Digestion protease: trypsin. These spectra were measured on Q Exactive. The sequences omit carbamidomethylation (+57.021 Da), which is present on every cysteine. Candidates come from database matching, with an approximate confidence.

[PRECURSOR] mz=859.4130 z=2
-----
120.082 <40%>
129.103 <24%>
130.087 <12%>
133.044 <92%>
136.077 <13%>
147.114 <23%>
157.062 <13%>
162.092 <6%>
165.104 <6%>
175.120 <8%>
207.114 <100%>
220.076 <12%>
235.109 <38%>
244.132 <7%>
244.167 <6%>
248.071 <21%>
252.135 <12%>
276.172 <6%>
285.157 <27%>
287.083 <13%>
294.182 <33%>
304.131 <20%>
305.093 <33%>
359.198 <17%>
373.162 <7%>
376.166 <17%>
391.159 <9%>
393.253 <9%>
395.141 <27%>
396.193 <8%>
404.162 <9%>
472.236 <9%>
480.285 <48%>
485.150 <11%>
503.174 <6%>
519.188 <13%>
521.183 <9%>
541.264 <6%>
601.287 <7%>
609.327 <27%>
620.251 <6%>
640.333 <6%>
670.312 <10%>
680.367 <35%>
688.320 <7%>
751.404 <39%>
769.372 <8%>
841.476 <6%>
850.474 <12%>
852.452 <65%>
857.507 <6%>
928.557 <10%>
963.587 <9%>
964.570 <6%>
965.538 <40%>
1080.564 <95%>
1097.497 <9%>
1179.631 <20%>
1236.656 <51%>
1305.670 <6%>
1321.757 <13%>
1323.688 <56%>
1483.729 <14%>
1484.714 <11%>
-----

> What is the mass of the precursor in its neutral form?
The value is 1716.811 Da, the product of (m/z − 1.00728) and 2.

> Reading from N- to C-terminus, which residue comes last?
K = lysine.

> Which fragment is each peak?
y1 +K (147.114) | y2 +F (294.182) | y3 +V (393.253) | y4 +S (480.285) | y5 +E (609.327) | y6 +A (680.367) | y7 +A (751.404) | y8 +T (852.452) | y9 +L (965.538) | y10 +D (1080.564) | y11 +V (1179.631) | y12 +G (1236.656) | y13 +S (1323.688) | y14 +C (1483.729) | b2 +SF (235.109) | b3 +C (395.141) | y1-H2O (129.103) | y1-NH3 (130.087) | y2-H2O (276.172) | y13-H2O (1305.670) | b5-H2O (521.183) | b6-H2O (620.251) | a2 (207.114) | int CS-CO (220.076) | int SGV (244.132) | int CS (248.071) | int CSG-H2O (287.083) | int CSG (305.093) | int CSGV (404.162) | Imm-F (120.082) | Imm-C(cam) (133.044)

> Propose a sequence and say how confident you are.
SFCSGVDLTAAESVFK
Certainty: very strong

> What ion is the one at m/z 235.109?
mz=235.109; ion=b2; description=the first 2 residues (SF), charge 1+

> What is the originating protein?
Probable enoyl-CoA hydratase 1, peroxisomal (ECHIA, Q6NL24), residues 65 to 80 (other genes whose proteins hold it: 1).